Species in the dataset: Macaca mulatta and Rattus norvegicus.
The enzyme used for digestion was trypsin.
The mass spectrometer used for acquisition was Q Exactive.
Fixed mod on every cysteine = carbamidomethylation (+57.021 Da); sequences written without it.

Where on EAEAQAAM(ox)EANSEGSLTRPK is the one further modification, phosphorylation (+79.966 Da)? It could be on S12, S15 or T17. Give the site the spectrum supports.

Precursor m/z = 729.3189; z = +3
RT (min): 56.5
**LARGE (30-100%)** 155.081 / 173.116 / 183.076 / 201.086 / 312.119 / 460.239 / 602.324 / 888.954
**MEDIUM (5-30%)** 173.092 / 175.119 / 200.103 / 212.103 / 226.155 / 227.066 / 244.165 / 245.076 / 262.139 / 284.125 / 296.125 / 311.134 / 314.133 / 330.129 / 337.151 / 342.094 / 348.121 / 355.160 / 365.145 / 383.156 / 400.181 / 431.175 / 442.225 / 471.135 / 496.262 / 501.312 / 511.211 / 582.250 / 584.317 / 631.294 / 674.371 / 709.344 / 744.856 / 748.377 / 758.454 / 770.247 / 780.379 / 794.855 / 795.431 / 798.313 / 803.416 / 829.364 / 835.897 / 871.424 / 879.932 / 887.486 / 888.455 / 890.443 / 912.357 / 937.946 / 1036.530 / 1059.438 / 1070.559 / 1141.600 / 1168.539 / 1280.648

S12 bears the modification, and the peptide is EAEAQAAM(ox)EANS(ph)EGSLTRPK. Placement on S12 fits y7 at 758.454 and y8 at 887.486; placement on S15 does not. Modification at S12 explains y4 at 501.312, y7 at 758.454 and y8 at 887.486; modification at T17 does not.

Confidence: near certain, 99%
Marked peaks: 173.092 (a2), 183.076 (b2-H2O), 201.086 (b2), 226.155 (y2-H2O), 244.165 (y2), 312.119 (b3-H2O), 330.129 (b3), 348.121 (int. AM(ox)E), 383.156 (b4-H2O), 400.181 (int. AEAQ), 501.312 (y4), 511.211 (b5-H2O), 582.250 (b6-H2O), 709.344 (y13-H3PO4²⁺), 744.856 (y14-H3PO4²⁺), 758.454 (y7), 780.379 (y15-H3PO4²⁺), 829.364 (y15²⁺), 887.486 (y8), 1070.559 (y10-H3PO4), 1141.600 (y11-H3PO4), 1168.539 (y10)